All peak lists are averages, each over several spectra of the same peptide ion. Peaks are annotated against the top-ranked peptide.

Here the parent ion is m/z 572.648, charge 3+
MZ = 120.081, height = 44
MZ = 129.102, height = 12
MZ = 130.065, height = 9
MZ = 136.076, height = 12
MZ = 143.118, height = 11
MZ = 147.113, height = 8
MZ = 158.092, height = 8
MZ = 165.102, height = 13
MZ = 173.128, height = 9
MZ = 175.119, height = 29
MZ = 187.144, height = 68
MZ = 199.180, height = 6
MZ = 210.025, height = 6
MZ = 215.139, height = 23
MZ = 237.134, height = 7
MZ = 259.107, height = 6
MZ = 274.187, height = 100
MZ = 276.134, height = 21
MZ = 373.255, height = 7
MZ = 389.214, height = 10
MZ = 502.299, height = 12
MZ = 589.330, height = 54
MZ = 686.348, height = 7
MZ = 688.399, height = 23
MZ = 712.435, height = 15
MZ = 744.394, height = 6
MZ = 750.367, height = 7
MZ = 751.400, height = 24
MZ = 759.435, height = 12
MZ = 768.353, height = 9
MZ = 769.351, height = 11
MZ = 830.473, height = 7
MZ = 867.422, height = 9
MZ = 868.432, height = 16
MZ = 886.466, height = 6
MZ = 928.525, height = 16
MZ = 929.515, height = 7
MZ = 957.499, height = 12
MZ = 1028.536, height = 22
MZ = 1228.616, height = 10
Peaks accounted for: 274.19 y2, 187.14 a2, 589.33 y5, 175.12 y1, 751.40 y14++, 215.14 b2, 688.40 y6, 1028.54 b10, 957.50 b9, 759.44 y7, 502.30 y4, 389.21 y3, 158.09 y1-NH3, 686.35 b6, 830.47 y8, 929.52 a9, 886.47 b8
Proposed peptides:
1) TLADREISAAVSIDVR - 0.99
Formula: C72H126N22O26 | Calculated monoisotopic mass: 1714.9214 Da | Explained intensity: 61% | Cleavages seen: 10 of 15 | Protein: RNase adapter protein RapZ (rapZ, P0A894)

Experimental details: Organism(s): Escherichia coli. Peptides were fragmented with HCD.